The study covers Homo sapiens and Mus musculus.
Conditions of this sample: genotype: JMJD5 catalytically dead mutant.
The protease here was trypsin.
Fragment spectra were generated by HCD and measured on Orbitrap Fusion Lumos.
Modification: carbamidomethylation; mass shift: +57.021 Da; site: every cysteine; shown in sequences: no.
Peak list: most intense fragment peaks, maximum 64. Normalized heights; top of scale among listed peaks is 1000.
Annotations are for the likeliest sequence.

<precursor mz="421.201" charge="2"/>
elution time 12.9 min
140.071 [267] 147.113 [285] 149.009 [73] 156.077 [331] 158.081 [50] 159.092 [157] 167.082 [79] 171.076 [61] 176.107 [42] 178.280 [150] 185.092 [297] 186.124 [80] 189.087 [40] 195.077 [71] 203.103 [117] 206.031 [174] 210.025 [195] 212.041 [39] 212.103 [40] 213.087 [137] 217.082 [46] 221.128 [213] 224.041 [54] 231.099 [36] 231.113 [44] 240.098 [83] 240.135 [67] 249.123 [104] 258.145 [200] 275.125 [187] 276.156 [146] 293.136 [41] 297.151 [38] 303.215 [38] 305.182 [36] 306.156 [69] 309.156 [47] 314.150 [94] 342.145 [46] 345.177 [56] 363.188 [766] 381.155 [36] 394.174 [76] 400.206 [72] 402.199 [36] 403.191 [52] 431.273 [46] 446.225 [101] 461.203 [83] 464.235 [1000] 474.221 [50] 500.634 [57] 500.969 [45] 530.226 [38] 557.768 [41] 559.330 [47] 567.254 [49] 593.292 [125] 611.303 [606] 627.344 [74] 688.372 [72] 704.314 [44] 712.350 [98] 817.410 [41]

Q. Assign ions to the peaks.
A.
  147.113 y1 +K
  276.156 y2 +E
  363.188 y3 +S
  464.235 y4 +T
  611.303 y5 +F
  306.156 y5++
  712.350 y6 +T
  231.099 b2 +ET
  258.145 y2-H2O
  345.177 y3-H2O
  446.225 y4-H2O
  593.292 y5-H2O
  297.151 y5-H2O++
  213.087 b2-H2O
  461.203 b4-H2O
  203.103 a2
  171.076 internal TS-H2O
  189.087 internal TS
  217.082 internal SE
  221.128 internal TF-CO
  231.113 internal TF-H2O
  249.123 internal TF

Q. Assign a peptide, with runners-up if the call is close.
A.
  ETFTSEK	0.99